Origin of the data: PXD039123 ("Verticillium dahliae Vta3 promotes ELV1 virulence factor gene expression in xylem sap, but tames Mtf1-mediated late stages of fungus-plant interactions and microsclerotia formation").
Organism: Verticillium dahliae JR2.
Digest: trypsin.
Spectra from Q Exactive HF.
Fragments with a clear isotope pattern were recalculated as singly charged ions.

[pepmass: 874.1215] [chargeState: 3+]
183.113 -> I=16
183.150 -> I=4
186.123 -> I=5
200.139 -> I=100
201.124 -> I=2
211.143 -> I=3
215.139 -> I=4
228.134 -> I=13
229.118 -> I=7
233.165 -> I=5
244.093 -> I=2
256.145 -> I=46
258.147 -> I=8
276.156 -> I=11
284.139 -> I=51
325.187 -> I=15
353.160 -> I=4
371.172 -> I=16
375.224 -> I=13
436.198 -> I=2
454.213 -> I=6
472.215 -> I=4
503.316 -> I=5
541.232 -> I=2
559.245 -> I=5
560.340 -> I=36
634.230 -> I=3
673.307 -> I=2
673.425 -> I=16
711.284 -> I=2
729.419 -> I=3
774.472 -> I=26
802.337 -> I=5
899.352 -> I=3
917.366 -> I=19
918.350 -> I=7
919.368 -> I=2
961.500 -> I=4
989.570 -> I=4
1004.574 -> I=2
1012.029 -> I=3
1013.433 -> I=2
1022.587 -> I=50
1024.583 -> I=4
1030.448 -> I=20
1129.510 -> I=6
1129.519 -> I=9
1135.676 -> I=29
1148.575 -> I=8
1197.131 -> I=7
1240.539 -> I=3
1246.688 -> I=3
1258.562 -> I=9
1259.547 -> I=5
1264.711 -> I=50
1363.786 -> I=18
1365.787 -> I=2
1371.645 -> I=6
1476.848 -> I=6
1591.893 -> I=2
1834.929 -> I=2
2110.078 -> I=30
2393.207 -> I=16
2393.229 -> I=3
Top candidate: NLPWSTSNEDLVELFTTIGKVEK
Reliability: very high, 99%
Alternative assignments: none close
PTMs: none; Theoretical neutral mass: 2619.3432 Da; Intensity explained: 78%; Bond coverage: 17 of 22; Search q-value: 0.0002; Neutral mass: 2619.343 Da
Annotated peaks:
  183.150 internal-LP-CO
  186.123 internal-GK
  200.139 a2+
  201.124 internal-DL-CO
  211.143 internal-LP
  215.139 internal-TI
  228.134 b2+
  229.118 internal-DL
  244.093 internal-NE
  256.145 internal-PW-CO
  258.147 y2-H2O+
  276.156 y2+
  284.139 internal-PW
  325.187 b3+
  353.160 internal-PWS-H2O
  371.172 internal-PWS
  375.224 y3+
  503.316 y4+
  560.340 y5+
  673.425 y6+
  774.472 y7+
  961.500 y17++
  1004.574 y9-H2O+
  1012.029 y18++
  1022.587 y9+
  1135.676 y10+
  1148.575 y20++
  1197.131 y21++
  1240.539 b11-NH3+
  1246.688 y11-H2O+
  1264.711 y11+
  1363.786 y12+
  1476.848 y13+
  1591.893 y14+
  2110.078 y19+
  2393.229 y21+